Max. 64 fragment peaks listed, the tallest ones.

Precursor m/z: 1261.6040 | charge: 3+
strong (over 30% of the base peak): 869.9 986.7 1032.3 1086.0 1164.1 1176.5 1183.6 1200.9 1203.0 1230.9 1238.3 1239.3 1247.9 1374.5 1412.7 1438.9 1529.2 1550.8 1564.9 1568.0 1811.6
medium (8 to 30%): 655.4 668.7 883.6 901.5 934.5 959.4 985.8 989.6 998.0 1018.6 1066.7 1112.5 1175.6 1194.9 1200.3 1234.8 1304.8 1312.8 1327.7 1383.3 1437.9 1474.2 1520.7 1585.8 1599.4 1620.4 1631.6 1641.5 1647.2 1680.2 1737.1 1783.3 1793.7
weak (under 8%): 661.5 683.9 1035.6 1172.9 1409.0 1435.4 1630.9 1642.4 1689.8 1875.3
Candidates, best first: {"AVEILEAYEGTLEDDYPPENELIEHTEM(+15.99)ILYK": "fairly high"}
PTMs: oxidation on M28 | Molecular formula: C169H256N36O60S | Theoretical neutral mass: 3781.7808 Da | Mass error: +2.5 ppm | Bond coverage: 10 of 31 | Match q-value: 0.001 | Order not fixed by the main ion series: V2-E6, Y8-E9, G10-T11, E13-Y16, P17-H25, T26-E27, M28-L30, Y31-K32
Assigned peaks:
b6+	655.4
y21+++	869.9
y16++	986.7
b9+	1018.6
b11+	1176.5
y31+++	1238.3
y20++	1247.9
y23++	1383.3
b25++	1435.4
y25++	1529.2
b27++	1550.8
y26++	1564.9
y27-H2O++	1620.4
b30++	1737.1
b16+	1811.6

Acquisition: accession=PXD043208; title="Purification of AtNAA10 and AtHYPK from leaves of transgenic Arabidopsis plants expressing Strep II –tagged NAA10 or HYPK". The sample was sourced from Arabidopsis thaliana. Sample conditions: material: leaf; time: 6 weeks after germination; medium: soil, short-day; extract: Strep-Tactin XT affinity pull-down eluate. Protein digestion was performed with trypsin. MS/MS on Q Exactive HF, fragmentation by CID. MS2 resolution: low (0.5 m/z tolerance).